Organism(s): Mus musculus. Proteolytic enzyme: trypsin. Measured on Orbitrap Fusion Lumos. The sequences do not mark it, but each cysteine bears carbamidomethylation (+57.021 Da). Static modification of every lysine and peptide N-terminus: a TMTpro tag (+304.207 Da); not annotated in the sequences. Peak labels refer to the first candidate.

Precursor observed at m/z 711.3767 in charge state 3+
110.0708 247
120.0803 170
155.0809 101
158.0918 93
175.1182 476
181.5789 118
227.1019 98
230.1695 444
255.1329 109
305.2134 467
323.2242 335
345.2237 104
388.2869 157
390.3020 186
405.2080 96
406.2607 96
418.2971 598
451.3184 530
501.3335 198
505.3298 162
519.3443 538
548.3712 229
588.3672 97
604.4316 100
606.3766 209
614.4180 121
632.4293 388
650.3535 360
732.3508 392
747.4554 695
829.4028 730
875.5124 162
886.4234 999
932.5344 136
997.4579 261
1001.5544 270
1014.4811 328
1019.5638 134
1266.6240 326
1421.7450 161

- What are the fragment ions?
  y1 +R 175.1182, y3 +TE 405.2080, y6 +PTE 732.3508, y7 +P 829.4028, y8 +G 886.4234, y9 +Q 1014.4811, b1 +L 418.2971, b2 +T 519.3443, b3 +L 632.4293, b4 +D 747.4554, b5 +Q 875.5124, b6 +G 932.5344, b7 +S 1019.5638, y1-NH3 158.0918, y9-NH3 997.4579, b2-H2O 501.3335, b3-H2O 614.4180, b7-H2O 1001.5544, a1 390.3020, a3 604.4316, int(GP) 155.0809, cleaved tag 305.2134

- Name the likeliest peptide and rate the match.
  LTLDQGSVQGPPTETER
Certainty: 99%

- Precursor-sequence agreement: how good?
  Since the calculated m/z is 711.3767, the error works out to 0.0 ppm.

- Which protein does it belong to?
  Gamma-tubulin complex component 2 (Tubgcp2, Q921G8), residues 778 to 794.